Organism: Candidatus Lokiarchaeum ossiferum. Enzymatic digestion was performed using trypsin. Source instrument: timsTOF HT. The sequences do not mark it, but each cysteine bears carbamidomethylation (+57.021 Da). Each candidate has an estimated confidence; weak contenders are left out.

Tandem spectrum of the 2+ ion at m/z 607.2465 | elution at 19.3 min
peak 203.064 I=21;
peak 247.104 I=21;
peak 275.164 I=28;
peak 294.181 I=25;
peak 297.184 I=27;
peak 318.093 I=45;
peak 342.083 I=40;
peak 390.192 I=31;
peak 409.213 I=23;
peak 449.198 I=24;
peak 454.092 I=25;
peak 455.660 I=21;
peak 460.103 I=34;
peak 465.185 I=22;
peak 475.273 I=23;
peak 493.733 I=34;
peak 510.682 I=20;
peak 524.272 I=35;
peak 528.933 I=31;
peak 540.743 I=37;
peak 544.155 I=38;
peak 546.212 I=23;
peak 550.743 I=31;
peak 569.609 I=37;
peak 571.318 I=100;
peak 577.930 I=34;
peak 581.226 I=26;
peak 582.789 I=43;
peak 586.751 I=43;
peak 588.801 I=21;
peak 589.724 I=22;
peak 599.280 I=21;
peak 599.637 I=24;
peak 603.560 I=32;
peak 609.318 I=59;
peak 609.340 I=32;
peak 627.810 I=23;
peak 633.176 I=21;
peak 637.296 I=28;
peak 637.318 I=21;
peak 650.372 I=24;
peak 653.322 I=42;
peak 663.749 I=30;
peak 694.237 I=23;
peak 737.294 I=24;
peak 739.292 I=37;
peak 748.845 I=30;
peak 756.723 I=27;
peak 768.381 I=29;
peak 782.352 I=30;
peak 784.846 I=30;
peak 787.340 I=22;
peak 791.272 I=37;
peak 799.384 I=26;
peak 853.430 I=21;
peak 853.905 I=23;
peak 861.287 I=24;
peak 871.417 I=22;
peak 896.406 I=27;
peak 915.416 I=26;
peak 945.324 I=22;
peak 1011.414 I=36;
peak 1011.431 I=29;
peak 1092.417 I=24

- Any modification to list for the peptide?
  Modifications to report: none.

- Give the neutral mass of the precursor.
  1212.478 Da; that is (m/z − 1.00728) times 2.

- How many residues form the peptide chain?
  10 residues long.

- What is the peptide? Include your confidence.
  - SDDNEETFEK: 99%

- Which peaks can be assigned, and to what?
  b2 (203.064); b3 (318.093); y4 (524.272); b5-NH3 (544.155); y5 (653.322); y6 (782.352); b7 (791.272); y7 (896.406); y8 (1011.431)

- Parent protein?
  Adenylate kinase (adk, A0ABY6HNS1), residues 161 to 170.

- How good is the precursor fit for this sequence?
  The calculated value is m/z 607.2464, and the resulting error is +0.2 ppm.

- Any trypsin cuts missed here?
  None were missed.